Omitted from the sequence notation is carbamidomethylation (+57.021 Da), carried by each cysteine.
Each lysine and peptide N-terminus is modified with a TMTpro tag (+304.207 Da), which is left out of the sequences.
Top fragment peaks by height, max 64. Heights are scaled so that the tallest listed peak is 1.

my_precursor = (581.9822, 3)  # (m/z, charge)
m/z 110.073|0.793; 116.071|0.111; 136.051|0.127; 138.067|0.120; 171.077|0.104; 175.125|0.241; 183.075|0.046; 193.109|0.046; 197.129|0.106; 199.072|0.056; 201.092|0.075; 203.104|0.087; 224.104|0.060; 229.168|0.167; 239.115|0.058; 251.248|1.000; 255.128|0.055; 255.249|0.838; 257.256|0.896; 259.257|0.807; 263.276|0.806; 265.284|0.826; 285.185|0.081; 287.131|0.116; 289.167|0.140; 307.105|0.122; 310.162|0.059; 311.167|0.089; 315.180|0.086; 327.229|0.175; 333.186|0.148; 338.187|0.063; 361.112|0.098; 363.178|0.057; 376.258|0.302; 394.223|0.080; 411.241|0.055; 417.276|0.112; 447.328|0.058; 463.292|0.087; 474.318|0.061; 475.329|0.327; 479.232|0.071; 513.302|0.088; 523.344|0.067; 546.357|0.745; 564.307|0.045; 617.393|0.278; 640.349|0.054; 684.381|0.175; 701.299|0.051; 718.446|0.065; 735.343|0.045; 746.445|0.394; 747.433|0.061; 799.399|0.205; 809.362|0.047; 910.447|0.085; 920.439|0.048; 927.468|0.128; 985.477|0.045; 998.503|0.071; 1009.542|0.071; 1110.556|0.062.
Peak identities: 411.241 is y3, 684.381 is y6, 799.399 is y7, 927.468 is y8, 998.503 is y9, 376.258 is b1, 475.329 is b2, 546.357 is b3, 617.393 is b4, 746.445 is b5, 394.223 is y3-NH3, 910.447 is y8-NH3, 447.328 is a2, 718.446 is a5, 110.073 is immonium H
Ranking: {"AVAAEAQDTATHVR": "high, 99%"}
Chemical formula: C67[13C]7H123N21[15N]2O25
Mass error: +0.7 ppm
Explained intensity: 30%
Backbone bonds with an ion: 9 of 13
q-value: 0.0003
Stretches of unproven order: T9-T11, H12-R14

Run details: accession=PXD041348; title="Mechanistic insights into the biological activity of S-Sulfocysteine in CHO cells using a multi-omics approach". Species sampled: Cricetulus griseus. Conditions of this sample: run type: fraction series; strain: CHO-K1 GS; material: cells; extract: tryptic peptides, high pH reversed-phase fraction; fraction: fraction 1. The proteins underwent trypsin digestion. Run on timsTOF Pro.